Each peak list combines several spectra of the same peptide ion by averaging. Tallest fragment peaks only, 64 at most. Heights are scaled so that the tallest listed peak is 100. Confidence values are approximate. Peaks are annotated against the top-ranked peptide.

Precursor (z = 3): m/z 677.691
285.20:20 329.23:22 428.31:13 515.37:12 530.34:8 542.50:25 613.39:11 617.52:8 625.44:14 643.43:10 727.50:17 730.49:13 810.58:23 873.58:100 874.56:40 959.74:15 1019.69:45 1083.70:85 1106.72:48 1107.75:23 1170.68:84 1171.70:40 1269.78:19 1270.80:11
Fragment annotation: 329.23 b4, 542.50 y9 2+, 643.43 b8-H2O, 873.58 y7, 874.56 y7 13C, 959.74 y19 2+, 1083.70 y9, 1170.68 y10, 1171.70 y10 13C, 1269.78 y11, 1270.80 y11 13C
Possible sequences:
* ISGASSASTVSPLPHM(+15.99)FVVK	good, 90%
Mods: oxidation on M16; Chemical formula: C90H147N23O28S; Theoretical neutral mass: 2030.0507 Da; Bond coverage: 6 of 19; Stretches of unproven order: S2-A4, S5-T9, P12-L13, P14-K20

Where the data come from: Source species: Zea mays. Ions fragmented via HCD. Fragment tolerance: 0.5 m/z.